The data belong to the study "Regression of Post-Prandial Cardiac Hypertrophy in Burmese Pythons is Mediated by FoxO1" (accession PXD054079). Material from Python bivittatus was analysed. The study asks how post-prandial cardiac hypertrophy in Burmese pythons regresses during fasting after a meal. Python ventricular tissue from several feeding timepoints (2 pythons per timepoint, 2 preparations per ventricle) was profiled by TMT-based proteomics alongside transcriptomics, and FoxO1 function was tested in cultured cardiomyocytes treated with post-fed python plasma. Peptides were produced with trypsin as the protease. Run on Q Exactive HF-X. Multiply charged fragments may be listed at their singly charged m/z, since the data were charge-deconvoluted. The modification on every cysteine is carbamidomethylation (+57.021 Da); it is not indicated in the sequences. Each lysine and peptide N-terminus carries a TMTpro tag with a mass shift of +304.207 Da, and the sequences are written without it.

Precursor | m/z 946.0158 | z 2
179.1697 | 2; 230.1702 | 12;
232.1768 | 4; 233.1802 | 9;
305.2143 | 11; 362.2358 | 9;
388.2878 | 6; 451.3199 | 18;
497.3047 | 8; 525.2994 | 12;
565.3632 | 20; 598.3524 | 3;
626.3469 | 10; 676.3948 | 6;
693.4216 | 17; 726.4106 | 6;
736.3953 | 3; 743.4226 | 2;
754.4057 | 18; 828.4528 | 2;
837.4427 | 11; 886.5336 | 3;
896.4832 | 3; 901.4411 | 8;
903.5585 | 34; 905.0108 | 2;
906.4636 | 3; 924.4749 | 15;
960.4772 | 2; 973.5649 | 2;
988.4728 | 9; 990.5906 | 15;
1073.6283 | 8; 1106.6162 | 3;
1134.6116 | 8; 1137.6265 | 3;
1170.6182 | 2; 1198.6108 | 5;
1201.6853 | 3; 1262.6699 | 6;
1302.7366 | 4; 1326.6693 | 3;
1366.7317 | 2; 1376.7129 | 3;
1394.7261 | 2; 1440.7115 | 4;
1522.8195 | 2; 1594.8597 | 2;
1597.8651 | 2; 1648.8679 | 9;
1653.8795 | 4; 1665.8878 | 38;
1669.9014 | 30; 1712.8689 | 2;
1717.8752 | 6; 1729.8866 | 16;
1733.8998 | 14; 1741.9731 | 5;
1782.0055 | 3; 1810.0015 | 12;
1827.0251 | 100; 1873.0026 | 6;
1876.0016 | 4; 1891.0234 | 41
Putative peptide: GYTQM(ox)SPIQNK - 99%
PTMs: oxidation on M5
Monoisotopic mass: 1890.0166 Da
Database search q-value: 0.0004
Organism: Python bivittatus
Neutral mass: 1890.017 Da
Order taken from the database: P7-I8
Matched peaks:
179.1697 | 2 [none]; 230.1702 | 12 [none];
232.1768 | 4 [none]; 233.1802 | 9 [none];
305.2143 | 11 [intact tag]; 362.2358 | 9 [b1];
388.2878 | 6 [none]; 451.3199 | 18 [y1];
497.3047 | 8 [a2]; 525.2994 | 12 [b2];
565.3632 | 20 [y2]; 598.3524 | 3 [a3];
626.3469 | 10 [b3]; 676.3948 | 6 [y3-NH3];
693.4216 | 17 [y3]; 726.4106 | 6 [a4];
736.3953 | 3 [b4-H2O]; 743.4226 | 2 [none];
754.4057 | 18 [b4]; 828.4528 | 2 [none];
837.4427 | 11 [b5-CH4SO]; 886.5336 | 3 [y5-NH3];
896.4832 | 3 [none]; 901.4411 | 8 [b5];
903.5585 | 34 [y5]; 905.0108 | 2 [none];
906.4636 | 3 [none]; 924.4749 | 15 [b6-CH4SO];
960.4772 | 2 [a6]; 973.5649 | 2 [y6-NH3];
988.4728 | 9 [b6]; 990.5906 | 15 [y6];
1073.6283 | 8 [y7-CH4SO]; 1106.6162 | 3 [none];
1134.6116 | 8 [b8-CH4SO]; 1137.6265 | 3 [y7];
1170.6182 | 2 [a8]; 1198.6108 | 5 [b8];
1201.6853 | 3 [y8-CH4SO]; 1262.6699 | 6 [b9-CH4SO];
1302.7366 | 4 [y9-CH4SO]; 1326.6693 | 3 [b9];
1366.7317 | 2 [y9]; 1376.7129 | 3 [b10-CH4SO];
1394.7261 | 2 [none]; 1440.7115 | 4 [b10];
1522.8195 | 2 [none]; 1594.8597 | 2 [none];
1597.8651 | 2 [none]; 1648.8679 | 9 [none];
1653.8795 | 4 [none]; 1665.8878 | 38 [none];
1669.9014 | 30 [none]; 1712.8689 | 2 [none];
1717.8752 | 6 [none]; 1729.8866 | 16 [none];
1733.8998 | 14 [none]; 1741.9731 | 5 [none];
1782.0055 | 3 [none]; 1810.0015 | 12 [none];
1827.0251 | 100 [none]; 1873.0026 | 6 [none];
1876.0016 | 4 [none]; 1891.0234 | 41 [p]